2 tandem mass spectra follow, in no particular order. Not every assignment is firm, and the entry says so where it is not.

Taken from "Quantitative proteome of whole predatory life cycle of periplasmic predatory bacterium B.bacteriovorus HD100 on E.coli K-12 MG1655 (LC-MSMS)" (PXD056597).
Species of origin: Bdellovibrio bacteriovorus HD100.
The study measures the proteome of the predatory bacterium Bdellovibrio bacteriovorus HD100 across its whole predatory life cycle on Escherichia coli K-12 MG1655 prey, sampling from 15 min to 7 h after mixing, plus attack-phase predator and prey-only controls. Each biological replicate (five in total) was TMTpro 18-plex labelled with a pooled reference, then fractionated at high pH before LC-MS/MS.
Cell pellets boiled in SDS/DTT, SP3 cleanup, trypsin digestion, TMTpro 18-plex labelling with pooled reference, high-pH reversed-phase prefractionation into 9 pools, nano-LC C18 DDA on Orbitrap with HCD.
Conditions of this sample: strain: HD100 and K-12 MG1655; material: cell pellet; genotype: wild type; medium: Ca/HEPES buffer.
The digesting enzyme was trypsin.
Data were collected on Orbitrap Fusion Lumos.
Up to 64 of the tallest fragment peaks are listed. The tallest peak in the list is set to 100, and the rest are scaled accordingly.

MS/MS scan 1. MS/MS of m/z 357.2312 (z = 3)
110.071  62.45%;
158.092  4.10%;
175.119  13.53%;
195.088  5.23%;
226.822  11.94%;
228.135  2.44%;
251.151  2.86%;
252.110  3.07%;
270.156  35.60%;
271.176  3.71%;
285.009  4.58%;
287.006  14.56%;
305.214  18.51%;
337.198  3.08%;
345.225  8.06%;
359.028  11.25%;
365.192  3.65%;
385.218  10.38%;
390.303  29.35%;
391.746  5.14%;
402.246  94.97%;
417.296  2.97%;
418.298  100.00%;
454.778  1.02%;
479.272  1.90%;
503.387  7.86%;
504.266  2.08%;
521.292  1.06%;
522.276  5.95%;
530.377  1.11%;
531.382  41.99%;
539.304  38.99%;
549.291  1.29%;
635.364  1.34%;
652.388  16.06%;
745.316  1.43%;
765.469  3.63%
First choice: [TMTpro]-LIHGGIR
Assignment confidence: low
Next best: [TMTpro]-LIHGGLR (low)
Peaks accounted for (first sequence):
110.071,immonium H
158.092,y1-NH3
175.119,y1
195.088,HG internal
228.135,GGI internal
251.151,IH internal
252.110,HGG internal
270.156,y5 2+
271.176,y2-NH3
305.214,whole tag
345.225,y3
365.192,IHGG internal
385.218,y4-NH3
390.303,a1
391.746,b5 2+
402.246,y4
418.298,b1
503.387,a2
522.276,y5-NH3
531.382,b2
539.304,y5
635.364,y6-NH3
652.388,y6

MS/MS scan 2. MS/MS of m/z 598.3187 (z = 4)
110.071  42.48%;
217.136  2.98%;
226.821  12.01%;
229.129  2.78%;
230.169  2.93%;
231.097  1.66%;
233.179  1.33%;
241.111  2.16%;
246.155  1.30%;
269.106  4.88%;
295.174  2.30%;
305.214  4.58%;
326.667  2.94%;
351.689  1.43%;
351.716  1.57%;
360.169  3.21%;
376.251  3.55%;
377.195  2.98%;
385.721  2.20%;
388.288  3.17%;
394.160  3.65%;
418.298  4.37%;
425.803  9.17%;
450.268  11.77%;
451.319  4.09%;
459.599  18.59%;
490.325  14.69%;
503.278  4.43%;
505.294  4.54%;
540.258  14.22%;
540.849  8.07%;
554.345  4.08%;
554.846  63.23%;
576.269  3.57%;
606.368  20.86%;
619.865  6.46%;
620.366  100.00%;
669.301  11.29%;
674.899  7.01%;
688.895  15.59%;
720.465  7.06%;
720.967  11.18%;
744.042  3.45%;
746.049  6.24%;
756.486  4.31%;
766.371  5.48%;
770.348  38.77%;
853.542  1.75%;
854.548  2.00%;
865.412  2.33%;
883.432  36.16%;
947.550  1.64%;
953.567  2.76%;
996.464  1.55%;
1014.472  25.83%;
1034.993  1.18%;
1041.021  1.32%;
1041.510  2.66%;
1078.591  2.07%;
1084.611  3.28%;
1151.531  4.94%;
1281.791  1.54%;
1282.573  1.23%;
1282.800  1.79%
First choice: [TMTpro]-LK[TMTpro]EEMHMLTEYMAR
Assignment confidence: high
Next best: none
Protein match: Glycerol-3-phosphate dehydrogenase (glpD, Q6MR87)
Residues: 523-536
Protein's organism: Bdellovibrio bacteriovorus
Stretches of unproven order: A13-R14
Peaks accounted for:
110.071,immonium H
229.129,y2-NH3
231.097,TE internal
241.111,MH-CO internal
246.155,y2
269.106,MH internal
305.214,whole tag
360.169,y3-NH3
377.195,y3
394.160,TEY internal
418.298,b1
425.803,b2 2+
459.599,b6 3+
490.325,b3 2+
503.278,b7 3+
540.258,y4
554.846,b4 2+
576.269,y9 2+
620.366,b5 2+
669.301,y5
688.895,b6 2+
770.348,y6
883.432,y7
996.464,y8-H2O
1014.472,y8
1151.531,y9
1282.573,y10